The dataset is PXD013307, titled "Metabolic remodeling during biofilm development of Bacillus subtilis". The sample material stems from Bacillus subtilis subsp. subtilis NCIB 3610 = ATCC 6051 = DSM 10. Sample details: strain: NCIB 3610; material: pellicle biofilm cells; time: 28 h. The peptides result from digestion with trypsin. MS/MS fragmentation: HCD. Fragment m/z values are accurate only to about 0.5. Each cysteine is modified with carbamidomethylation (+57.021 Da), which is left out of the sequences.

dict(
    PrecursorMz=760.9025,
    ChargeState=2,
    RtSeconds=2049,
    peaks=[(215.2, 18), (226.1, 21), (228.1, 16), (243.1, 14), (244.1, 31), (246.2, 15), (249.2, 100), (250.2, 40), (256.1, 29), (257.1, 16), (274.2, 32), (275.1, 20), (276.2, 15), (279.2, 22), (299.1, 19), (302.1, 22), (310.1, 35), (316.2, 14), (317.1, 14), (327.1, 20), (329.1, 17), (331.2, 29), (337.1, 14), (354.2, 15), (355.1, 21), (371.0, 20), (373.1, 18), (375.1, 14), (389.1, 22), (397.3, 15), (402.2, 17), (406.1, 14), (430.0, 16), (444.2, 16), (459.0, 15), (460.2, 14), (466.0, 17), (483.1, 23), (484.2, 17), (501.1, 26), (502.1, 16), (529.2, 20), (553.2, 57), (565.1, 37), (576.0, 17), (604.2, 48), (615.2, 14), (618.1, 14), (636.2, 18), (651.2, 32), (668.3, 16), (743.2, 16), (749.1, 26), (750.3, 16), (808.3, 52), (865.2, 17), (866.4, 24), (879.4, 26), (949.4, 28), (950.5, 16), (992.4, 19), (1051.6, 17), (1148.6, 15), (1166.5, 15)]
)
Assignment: GDTVGVIAPASPPDPK, probability 99%
Modified residues: none | Error: +1.5 ppm | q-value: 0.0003 | Species: Bacillus subtilis | Precursor neutral mass: 1519.790 Da | Residues whose order the peaks leave open: G1-T3, P9-S11, P12-D14, P15-K16
What each peak is: 553.2: y5+, 808.3: y8+, 274.2: b3+, 244.1: y2+, 256.1: b3-H2O+, 879.4: y9+, 355.1: b4-H2O+, 226.1: y2-H2O+, 529.2: b6+, 992.4: y10+, 373.1: b4+, 402.2: a5+, 430.0: b5+, 1148.6: y12+